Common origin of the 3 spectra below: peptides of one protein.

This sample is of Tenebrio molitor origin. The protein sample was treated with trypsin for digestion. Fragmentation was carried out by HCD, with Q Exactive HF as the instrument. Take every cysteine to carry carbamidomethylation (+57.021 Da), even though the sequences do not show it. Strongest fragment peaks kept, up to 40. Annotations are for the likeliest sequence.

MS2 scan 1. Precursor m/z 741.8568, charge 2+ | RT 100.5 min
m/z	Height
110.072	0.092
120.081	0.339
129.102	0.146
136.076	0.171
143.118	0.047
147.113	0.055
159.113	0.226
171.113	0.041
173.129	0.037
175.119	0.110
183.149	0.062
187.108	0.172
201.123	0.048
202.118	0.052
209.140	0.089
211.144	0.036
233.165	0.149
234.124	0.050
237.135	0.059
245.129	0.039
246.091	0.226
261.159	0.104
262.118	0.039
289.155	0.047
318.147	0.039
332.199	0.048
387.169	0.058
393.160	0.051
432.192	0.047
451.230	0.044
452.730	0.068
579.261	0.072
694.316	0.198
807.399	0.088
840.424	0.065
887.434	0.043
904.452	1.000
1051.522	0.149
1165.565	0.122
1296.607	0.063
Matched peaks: y1 +R 175.12, y3 +FE 451.23, y6 +GGE 694.32, y7 +I 807.40, y8 +P 904.45, y8 2+ 452.73, y9 +F 1051.52, y10 +N 1165.57, y11 +M 1296.61, b2 +SV 187.11, b3 +M 318.15, b4 +N 432.19, b5 +F 579.26, y8-NH3 887.43, a2 159.11, int(IG-CO) 143.12, int(IG) 171.11, int(PI-CO) 183.15, int(PI) 211.14, int(NF-CO) 234.12, int(FP) 245.13, int(MN) 246.09, int(NF) 262.12, int(MNF) 393.16, imm. F 120.08
Possible sequences:
#1 SVMNFPIGGEFER	secure

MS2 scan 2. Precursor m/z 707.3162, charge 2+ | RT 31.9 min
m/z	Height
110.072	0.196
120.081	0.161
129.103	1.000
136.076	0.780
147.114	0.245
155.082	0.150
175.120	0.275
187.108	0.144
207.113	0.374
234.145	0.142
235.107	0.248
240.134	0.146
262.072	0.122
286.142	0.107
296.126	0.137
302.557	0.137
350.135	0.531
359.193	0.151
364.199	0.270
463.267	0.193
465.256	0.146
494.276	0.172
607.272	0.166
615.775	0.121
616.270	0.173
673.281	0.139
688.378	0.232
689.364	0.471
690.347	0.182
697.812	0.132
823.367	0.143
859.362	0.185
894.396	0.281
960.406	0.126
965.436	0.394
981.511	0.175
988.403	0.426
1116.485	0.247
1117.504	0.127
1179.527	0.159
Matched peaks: y1 +K 147.11, y2 +S 234.15, y7 823.37, y8 +A 894.40, y9 +A 965.44, y11 +DV 1179.53, b2 +YA 235.11, b3 +D 350.14, y1-H2O 129.10, a2 207.11, int(ADV) 286.14, imm. Y 136.08
Possible sequences:
#1 YADVAACNSEVSK	probable

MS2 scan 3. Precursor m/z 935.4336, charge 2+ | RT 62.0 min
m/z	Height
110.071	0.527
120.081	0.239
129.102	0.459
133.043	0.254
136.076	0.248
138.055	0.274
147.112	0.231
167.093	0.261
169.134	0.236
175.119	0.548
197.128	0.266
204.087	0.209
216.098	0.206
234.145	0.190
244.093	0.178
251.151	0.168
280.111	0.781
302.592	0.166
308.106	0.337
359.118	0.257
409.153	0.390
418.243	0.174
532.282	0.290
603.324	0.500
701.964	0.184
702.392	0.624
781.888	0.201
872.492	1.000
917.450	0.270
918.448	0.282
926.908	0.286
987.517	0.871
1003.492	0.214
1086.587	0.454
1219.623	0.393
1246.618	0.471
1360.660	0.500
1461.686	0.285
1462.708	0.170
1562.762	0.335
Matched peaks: y1 +R 175.12, y3 +KD 418.24, y4 +N 532.28, y5 +A 603.32, y6 +V 702.39, y8 +GI 872.49, y9 +D 987.52, y10 +V 1086.59, y11 +C 1246.62, y12 +N 1360.66, y13 +T 1461.69, y14 +T 1562.76, y14 2+ 781.89, b2 +CF 308.11, b3 +T 409.15, a1 133.04, a2 280.11, prec-NH3 2+ 926.91, int(TN) 216.10, imm. F 120.08
Possible sequences:
#1 CFTTNCVDGIVANKDR	secure

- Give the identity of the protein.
  Arginase (GEV33_009950, A0A8J6HE41).